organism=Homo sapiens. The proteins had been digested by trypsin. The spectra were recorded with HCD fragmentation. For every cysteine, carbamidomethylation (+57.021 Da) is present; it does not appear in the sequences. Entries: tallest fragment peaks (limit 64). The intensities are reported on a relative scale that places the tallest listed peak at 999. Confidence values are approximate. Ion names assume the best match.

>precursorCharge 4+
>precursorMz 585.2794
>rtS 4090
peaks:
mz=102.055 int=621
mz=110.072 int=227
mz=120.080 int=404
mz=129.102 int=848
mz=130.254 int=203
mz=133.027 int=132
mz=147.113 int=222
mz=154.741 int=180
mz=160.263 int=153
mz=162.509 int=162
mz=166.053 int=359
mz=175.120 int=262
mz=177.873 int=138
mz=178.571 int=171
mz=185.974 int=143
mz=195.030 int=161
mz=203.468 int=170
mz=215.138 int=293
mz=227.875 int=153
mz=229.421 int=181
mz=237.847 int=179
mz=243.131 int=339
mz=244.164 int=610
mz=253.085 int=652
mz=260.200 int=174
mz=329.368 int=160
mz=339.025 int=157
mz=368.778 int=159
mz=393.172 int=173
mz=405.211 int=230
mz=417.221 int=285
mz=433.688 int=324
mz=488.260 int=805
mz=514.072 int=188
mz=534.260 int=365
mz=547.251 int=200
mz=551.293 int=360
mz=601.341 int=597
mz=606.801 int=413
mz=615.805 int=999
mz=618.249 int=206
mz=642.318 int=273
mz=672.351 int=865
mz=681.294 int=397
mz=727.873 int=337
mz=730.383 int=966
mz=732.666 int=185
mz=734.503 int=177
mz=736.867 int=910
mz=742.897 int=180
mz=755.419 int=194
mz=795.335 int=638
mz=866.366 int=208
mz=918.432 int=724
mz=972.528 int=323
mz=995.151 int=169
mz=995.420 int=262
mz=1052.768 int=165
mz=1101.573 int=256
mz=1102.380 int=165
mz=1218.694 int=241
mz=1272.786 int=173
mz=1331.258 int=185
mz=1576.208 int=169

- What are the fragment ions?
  {"y1": 175.120, "y3": 417.221, "y4": 488.260, "y5": 601.341, "y6": 730.383, "y8": 972.528, "y9": 1101.573, "y9++": 551.293, "y10++": 615.805, "y11++": 672.351, "y12++": 736.867, "b3": 405.211, "b4": 534.260, "b5": 681.294, "b6": 795.335, "b7": 866.366, "b7++": 433.688, "b8": 995.420, "y10-H2O++": 606.801, "y12-H2O++": 727.873, "imm. E": 102.055, "imm. F": 120.080}

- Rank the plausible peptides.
  #1 KFEEM[Oxidation]NAELEENKELAQNR (0.99)

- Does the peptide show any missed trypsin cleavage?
  Cleavage did not occur after K1 and K13; the total is 2.

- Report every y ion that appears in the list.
  y1, y3, y4, y5, y6, y8, y9, y10, y11 and y12.

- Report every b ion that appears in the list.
  b3, b4, b5, b6, b7 and b8.